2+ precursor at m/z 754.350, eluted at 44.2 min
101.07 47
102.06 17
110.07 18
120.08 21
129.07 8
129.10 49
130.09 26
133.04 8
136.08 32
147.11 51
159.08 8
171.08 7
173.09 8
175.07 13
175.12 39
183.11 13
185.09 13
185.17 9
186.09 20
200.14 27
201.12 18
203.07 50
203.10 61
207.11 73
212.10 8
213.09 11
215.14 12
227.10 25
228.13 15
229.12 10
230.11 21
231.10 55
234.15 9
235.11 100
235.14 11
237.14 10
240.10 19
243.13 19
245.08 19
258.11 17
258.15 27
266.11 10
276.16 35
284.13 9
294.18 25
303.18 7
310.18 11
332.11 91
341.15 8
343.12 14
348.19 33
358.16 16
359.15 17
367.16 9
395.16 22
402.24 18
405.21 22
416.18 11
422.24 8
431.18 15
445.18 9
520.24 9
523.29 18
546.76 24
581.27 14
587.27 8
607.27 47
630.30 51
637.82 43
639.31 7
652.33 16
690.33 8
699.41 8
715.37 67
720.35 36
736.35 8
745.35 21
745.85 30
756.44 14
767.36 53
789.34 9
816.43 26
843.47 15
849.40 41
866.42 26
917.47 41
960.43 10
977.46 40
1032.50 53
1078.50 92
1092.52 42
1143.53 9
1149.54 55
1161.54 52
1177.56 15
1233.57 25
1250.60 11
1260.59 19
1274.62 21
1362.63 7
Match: TEQGPQ[Deamidated]VDETQFK, 95%
PTMs: deamidation on Q6 | Theoretical neutral mass: 1506.6838 Da | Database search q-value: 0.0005 | Observed mass: 1506.685 Da | Stretches of unproven order: T1-E2, P5-Q6
Fragment ions:
147.11	y1 +K
294.18	y2 +F
422.24	y3 +Q
523.29	y4 +T
652.33	y5 +E
767.36	y6 +D
866.42	y7 +V
1092.52	y9 +PQ[Deamidated]
546.76	y9²⁺
1149.54	y10 +G
639.31	y11²⁺ +Q
231.10	b2 +TE
359.15	b3 +Q
416.18	b4 +G
129.10	y1-H2O
130.09	y1-NH3
405.21	y3-NH3
849.40	y7-NH3
977.46	y8-H2O
1260.59	y11-NH3
630.30	y11-H2O²⁺
213.09	b2-H2O
341.15	b3-H2O
203.10	a2
745.35	prec-H2O²⁺
284.13	internal-GPQ[Deamidated]
101.07	imm. Q
102.06	imm. E
120.08	imm. F
745.85	prec-H2O²⁺ M+1

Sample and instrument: Organisms in this study: Homo sapiens and Mus musculus. Experimental condition: material: pancreatic islets. Digestion was done with trypsin. Instrument = Q Exactive; fragmentation = HCD.